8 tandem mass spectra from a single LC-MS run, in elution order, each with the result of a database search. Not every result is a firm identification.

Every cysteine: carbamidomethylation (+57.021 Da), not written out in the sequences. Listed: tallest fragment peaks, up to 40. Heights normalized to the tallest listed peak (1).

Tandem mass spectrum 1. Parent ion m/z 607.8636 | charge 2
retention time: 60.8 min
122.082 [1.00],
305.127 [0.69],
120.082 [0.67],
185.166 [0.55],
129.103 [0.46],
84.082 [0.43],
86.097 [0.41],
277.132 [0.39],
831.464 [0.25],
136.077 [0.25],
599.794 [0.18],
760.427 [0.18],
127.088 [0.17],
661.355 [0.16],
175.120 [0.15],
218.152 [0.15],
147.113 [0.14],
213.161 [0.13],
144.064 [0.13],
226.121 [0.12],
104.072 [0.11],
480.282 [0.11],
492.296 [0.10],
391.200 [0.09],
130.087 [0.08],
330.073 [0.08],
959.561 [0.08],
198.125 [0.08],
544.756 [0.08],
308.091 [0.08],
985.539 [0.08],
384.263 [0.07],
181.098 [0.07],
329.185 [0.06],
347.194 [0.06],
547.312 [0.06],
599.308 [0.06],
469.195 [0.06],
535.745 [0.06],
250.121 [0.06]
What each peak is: 147.11 y1 +K, 218.15 y2 +A, 347.19 y3 +E, 547.31 y5 +SI, 661.36 y6 +N, 760.43 y7 +V, 831.46 y8 +A, 213.16 b2 +LV, 384.26 b3 +K[Carbamyl], 129.10 y1-H2O, 130.09 y1-NH3, 329.19 y3-H2O, 985.54 y9-NH3, 185.17 a2, 84.08 imm(K-NH3), 86.10 imm(L/I)
Assignment: LVK[Carbamyl]AVNSIEAK
How sure: 0.70
Close rivals: [Carbamyl]-LVKAVNSIEAK (0.20)
Same sequence; the site is what is uncertain.

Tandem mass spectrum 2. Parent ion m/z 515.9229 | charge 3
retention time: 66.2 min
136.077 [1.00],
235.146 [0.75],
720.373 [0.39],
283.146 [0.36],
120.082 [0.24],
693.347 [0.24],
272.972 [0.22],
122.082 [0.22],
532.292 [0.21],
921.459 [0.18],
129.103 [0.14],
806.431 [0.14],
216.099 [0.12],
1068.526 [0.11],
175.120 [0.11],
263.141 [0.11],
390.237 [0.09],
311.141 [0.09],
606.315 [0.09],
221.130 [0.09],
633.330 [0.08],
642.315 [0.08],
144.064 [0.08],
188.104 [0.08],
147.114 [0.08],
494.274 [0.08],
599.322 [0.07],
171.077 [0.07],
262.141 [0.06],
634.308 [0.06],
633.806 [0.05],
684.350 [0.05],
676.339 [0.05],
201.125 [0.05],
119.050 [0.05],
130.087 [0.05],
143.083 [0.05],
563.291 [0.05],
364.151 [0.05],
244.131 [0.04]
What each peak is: 147.11 y1 +K, 262.14 y2 +D, 1068.53 y9, 606.32 b5, 693.35 b6 +S, 806.43 b7 +L, 129.10 y1-H2O, 130.09 y1-NH3, 244.13 y2-H2O, 676.34 b6-NH3, 633.81 b11-H2O²⁺, 634.31 b11-NH3²⁺, 364.15 internal FTD, 120.08 imm(F), 136.08 imm(Y)
Assignment: TYNVKSLFTDDDK
How sure: 0.85
Close rivals: another sequence or form (0.15)
Mods: none | Molecular formula: C68H104N16O25 | Share of listed intensity explained: 39% | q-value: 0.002 | Residues the ladder does not order: T1-V4, F8-D11

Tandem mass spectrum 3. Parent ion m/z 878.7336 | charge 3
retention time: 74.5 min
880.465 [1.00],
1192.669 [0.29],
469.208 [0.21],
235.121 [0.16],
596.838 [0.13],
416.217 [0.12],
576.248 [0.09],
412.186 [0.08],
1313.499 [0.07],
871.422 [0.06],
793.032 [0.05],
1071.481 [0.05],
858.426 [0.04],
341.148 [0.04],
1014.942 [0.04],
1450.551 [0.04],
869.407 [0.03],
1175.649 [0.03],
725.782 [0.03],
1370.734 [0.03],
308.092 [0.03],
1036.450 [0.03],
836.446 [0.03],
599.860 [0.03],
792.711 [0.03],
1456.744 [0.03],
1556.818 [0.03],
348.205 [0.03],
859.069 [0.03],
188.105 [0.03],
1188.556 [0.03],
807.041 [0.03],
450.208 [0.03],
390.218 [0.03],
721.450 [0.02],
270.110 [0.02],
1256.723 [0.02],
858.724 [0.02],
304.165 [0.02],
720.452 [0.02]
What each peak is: 416.22 y4, 576.25 y5 +C, 1313.50 y11, 1450.55 y12 +H, 725.78 y12²⁺, 1014.94 y17²⁺, 1071.48 y18²⁺ +I, 1188.56 y20²⁺ +PH
Assignment: [Carbamyl]-NTPHIFFGVKHGYQCNDCPGDK
How sure: 0.30
Close rivals: NTPHIFFGVK[Carbamyl]HGYQCNDCPGDK (0.05); another sequence or form (0.65)
Same sequence; the site is what is uncertain.

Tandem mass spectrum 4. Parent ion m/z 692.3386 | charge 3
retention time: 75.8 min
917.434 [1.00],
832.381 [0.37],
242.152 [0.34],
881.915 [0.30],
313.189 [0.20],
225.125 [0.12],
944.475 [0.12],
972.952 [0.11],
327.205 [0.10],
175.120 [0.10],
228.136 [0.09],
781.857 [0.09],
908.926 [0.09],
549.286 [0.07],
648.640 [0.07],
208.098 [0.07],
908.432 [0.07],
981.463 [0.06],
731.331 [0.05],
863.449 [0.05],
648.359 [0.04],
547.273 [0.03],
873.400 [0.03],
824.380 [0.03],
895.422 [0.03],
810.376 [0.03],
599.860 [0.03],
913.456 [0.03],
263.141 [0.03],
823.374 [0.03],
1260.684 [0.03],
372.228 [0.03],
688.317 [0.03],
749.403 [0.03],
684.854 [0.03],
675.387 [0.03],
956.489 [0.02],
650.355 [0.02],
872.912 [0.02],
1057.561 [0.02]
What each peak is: 175.12 y1 +R, 549.29 y4 +CTL, 648.36 y5 +V, 749.40 y6 +T, 863.45 y7 +N, 731.33 y12²⁺, 781.86 y13²⁺ +T, 832.38 y14²⁺ +T, 881.92 y15²⁺ +V, 917.43 y16²⁺ +A, 981.46 y17²⁺ +Q, 242.15 b2 +LQ, 313.19 b3 +A, 372.23 y3-NH3, 823.37 y14-H2O²⁺, 872.91 y15-H2O²⁺, 873.40 y15-NH3²⁺, 908.43 y16-H2O²⁺, 908.93 y16-NH3²⁺, 972.95 y17-NH3²⁺, 225.13 b2-NH3
Assignment: LQAVTTSLSCENTVCTLR, carrying a sodium ion in place of a proton (+21.982 Da) at an undetermined site
How sure: 0.90

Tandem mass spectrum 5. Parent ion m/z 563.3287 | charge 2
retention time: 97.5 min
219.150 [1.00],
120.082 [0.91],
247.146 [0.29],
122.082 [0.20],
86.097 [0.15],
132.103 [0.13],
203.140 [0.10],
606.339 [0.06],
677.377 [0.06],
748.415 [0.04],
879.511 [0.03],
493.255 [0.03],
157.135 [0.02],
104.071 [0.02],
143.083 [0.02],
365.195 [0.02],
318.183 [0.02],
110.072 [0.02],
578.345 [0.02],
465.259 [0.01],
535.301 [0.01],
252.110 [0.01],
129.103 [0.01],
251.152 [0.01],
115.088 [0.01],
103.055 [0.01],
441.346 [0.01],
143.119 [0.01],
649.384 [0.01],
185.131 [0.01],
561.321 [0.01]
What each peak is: 132.10 y1 +L, 203.14 y2 +A, 879.51 y9, 247.15 b2 +FV, 318.18 b3 +A, 185.13 y2-H2O, 219.15 a2, 115.09 internal AA-CO, 143.08 internal AA, 251.15 internal HL, 252.11 internal NH, 365.20 internal LNH, 86.10 imm(L/I), 110.07 imm(H), 120.08 imm(F)
Assignment: FVAGLNHLAAL
How sure: 0.45
Close rivals: another sequence or form (0.55)

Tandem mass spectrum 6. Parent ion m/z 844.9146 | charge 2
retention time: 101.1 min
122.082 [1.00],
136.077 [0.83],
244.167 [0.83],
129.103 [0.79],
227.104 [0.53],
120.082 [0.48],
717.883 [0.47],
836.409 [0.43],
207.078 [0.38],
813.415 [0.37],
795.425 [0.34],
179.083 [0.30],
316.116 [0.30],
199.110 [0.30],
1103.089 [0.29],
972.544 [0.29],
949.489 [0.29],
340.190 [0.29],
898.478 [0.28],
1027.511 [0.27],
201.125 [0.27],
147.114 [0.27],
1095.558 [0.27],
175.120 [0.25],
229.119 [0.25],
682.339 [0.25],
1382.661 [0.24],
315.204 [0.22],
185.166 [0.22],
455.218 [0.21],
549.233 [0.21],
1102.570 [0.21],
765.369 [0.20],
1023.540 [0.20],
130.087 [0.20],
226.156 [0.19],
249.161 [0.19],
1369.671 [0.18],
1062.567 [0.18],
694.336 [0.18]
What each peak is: 147.11 y1 +K, 898.48 y8, 1027.51 y9 +E, 1369.67 y13, 207.08 b1 +[Carbamyl]-Y, 549.23 b5, 129.10 y1-H2O, 130.09 y1-NH3, 179.08 a1, 836.41 parent-NH3²⁺, 136.08 imm(Y)
Assignment: [Carbamyl]-YLDGGIESGLHELDK
How sure: 0.40
Close rivals: another sequence or form (0.60)

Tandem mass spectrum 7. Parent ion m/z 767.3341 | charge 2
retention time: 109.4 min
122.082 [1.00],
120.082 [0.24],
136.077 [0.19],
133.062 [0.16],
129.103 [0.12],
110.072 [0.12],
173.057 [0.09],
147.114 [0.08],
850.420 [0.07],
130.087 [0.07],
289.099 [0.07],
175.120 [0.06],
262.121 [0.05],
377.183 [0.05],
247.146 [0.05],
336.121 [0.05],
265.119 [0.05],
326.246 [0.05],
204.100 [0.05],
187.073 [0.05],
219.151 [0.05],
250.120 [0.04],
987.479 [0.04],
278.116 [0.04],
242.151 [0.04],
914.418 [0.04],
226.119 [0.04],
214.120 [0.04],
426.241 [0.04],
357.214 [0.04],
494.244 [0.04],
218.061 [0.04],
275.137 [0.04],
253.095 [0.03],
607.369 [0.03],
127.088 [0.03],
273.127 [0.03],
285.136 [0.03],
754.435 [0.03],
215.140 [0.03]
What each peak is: 147.11 y1 +K, 914.42 y8, 173.06 b1 +[Carbamyl]-E, 336.12 b2 +Y, 129.10 y1-H2O, 130.09 y1-NH3, 110.07 imm(H), 120.08 imm(F), 136.08 imm(Y)
Assignment: [Carbamyl]-EYFHDM[Oxidation]FGMGIK
How sure: 0.25
Close rivals: [Carbamyl]-EYFHDMFGM[Oxidation]GIK (0.15); another sequence or form (0.60)
Same sequence; the site is what is uncertain.

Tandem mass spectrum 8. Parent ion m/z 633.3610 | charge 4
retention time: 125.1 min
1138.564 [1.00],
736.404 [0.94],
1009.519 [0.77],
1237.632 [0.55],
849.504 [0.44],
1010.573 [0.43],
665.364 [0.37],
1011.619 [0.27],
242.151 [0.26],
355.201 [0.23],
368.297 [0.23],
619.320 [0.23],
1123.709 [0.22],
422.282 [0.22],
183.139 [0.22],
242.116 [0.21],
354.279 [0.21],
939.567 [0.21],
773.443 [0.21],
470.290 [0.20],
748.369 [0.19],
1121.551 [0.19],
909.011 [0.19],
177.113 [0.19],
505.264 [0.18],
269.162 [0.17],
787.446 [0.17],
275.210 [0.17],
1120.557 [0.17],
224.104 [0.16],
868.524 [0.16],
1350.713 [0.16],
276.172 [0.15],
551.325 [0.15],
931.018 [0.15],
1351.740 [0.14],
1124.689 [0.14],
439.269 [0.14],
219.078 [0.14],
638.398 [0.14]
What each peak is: 275.21 y2 +KK, 422.28 y3 +F, 551.33 y4 +E, 665.36 y5 +N, 736.40 y6 +A, 1009.52 y8 +CI, 505.26 y8²⁺, 1138.56 y9 +E, 1237.63 y10 +V, 619.32 y10²⁺, 1350.71 y11 +L, 909.01 y16²⁺, 787.45 y21³⁺, 242.15 b3 +AVA, 939.57 b9, 470.29 b9²⁺, 1120.56 y9-H2O, 1121.55 y9-NH3, 638.40 b13-H2O²⁺, 269.16 internal K[Carbamyl]P, 276.17 internal FK
Assignment: AVATSLK[Carbamyl]PKVAALVECIANEFKK
How sure: 0.40
Close rivals: AVATSLKPK[Carbamyl]VAALVECIANEFKK (0.35); [Carbamyl]-AVATSLKPKVAALVECIANEFKK (0.10); another sequence or form (0.15)
Same sequence; the site is what is uncertain.

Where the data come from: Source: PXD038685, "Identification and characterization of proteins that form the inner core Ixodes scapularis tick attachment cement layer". Species in the dataset: Ixodes scapularis and Oryctolagus cuniculus. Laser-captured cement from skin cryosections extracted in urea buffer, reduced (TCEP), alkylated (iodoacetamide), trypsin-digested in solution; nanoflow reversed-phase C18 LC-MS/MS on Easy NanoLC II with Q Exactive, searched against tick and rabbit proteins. Sample details: extract: urea protein extract, trypsin digest. Digestion protease: trypsin. MS used: Q Exactive HF.